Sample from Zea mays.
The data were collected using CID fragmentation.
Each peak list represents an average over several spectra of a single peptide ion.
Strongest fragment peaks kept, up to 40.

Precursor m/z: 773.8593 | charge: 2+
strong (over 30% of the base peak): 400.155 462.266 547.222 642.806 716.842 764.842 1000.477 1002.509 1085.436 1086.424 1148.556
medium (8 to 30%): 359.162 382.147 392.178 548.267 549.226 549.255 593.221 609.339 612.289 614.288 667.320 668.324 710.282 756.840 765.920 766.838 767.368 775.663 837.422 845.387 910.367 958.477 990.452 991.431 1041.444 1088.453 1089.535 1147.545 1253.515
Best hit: DFHFYNNFPAFK (confident)
Formula: C77H95N17O18
Matched intensity: 51%
Cleavages seen: 7 of 11
Stretches of unproven order: D1-F2, P9-A10, F11-K12
Interpreted peaks: 359.162 = internal-NFP, 382.147 = b3-H2O, 400.155 = b3, 462.266 = y4, 547.222 = b4, 609.339 = y5, 642.806 = y10^2+, 710.282 = b5, 764.842 = parent-H2O^2+, 837.422 = y7, 1000.477 = y8, 1085.436 = b8, 1147.545 = y9, 1253.515 = b10